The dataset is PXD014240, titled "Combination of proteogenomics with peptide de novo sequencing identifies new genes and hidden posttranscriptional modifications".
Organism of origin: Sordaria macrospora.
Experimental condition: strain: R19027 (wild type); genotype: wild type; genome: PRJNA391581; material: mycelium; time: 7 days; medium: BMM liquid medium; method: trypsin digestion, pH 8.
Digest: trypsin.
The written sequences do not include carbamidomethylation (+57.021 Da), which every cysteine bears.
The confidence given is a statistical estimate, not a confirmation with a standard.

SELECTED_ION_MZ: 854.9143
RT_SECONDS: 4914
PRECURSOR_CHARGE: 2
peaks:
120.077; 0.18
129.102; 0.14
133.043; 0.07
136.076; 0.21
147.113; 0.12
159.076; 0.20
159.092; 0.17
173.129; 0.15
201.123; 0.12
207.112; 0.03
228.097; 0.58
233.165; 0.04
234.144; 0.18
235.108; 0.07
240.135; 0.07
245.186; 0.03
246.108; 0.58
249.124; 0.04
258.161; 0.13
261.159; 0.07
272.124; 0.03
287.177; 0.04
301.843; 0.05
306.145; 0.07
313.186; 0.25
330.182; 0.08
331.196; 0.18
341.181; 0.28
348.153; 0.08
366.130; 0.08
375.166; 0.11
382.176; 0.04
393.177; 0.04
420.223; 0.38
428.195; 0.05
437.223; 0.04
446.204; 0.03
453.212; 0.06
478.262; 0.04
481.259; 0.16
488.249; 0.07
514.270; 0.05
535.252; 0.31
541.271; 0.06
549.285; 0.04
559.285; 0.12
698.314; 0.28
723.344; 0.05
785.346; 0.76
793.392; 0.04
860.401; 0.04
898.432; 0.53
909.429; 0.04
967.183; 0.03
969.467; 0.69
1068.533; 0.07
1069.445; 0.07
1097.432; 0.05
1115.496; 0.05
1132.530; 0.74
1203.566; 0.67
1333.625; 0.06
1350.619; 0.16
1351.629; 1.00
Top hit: TGSIFAYAISYDWSK (99%)
Mass error: -0.2 ppm; Share of listed intensity explained: 69%; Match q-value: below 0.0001; Precursor neutral mass: 1707.814 Da; Residues whose order the peaks leave open: T1-G2, I4-F5
Assigned peaks: 147.113 = y1; 234.144 = y2; 420.223 = y3; 535.252 = y4; 698.314 = y5; 785.346 = y6; 898.432 = y7; 969.467 = y8; 1132.530 = y9; 1203.566 = y10; 159.076 = b2; 246.108 = b3; 129.102 = y1-H2O; 1115.496 = y9-NH3; 228.097 = b3-H2O; 341.181 = b4-H2O; 488.249 = b5-H2O; 559.285 = b6-H2O; 793.392 = b8-H2O; 173.129 = int. SI-CO; 201.123 = int. SI; 207.112 = int. AY-CO; 233.165 = int. IF-CO; 235.108 = int. AY; 261.159 = int. IF; 306.145 = int. AYA; 366.130 = int. SYD; 382.176 = int. FAY; 453.212 = int. FAYA; 136.076 = Y immonium; 159.092 = W immonium